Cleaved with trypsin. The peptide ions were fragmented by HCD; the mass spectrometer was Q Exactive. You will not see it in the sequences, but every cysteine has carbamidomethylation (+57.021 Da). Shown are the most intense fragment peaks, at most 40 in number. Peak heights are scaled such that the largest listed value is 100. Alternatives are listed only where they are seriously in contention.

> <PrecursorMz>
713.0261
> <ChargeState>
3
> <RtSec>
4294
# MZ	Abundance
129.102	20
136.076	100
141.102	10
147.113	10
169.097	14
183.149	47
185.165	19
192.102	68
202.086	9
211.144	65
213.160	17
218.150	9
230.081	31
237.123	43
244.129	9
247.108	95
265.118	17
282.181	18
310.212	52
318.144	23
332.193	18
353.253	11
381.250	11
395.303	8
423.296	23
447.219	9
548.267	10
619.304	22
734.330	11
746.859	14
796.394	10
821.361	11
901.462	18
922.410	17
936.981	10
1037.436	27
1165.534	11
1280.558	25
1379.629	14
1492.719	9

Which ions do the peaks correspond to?
147.113 [y1], 218.150 [y2], 332.193 [y3], 447.219 [y4], 548.267 [y5], 619.304 [y6], 734.330 [y7], 821.361 [y8], 922.410 [y9], 1037.436 [y10], 1165.534 [y11], 1280.558 [y12], 1379.629 [y13], 1492.719 [y14], 746.859 [y14^2], 796.394 [y15^2], 901.462 [y17^2], 936.981 [y18^2], 265.118 [b2], 129.102 [y1-18], 247.108 [b2-18], 318.144 [b3-18], 237.123 [a2], 141.102 [int(AP-28)], 169.097 [int(AP)], 183.149 [int(PL-28)], 185.165 [int(LV-28)], 211.144 [int(PL)], 213.160 [int(LV)], 244.129 [int(DK)], 282.181 [int(APL)], 310.212 [int(PLV)], 381.250 [int(APLV)], 423.296 [int(PLVL)], 136.076 [immonium Y]

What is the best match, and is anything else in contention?
YTAPLVLVDKDTSDATDNAK
Estimated confidence: confident

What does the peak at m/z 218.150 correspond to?
The ion observed at m/z 218.150 is y2. It represents the last 2 residues (AK), charge 1+.

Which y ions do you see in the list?
y1, y2, y3, y4, y5, y6, y7, y8, y9, y10, y11, y12, y13, y14, y15, y17 and y18.

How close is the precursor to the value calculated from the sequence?
theoretical_mz=713.0268; error=-1.0 ppm.

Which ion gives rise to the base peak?
It is immonium Y at m/z 136.076: the immonium ion of tyrosine.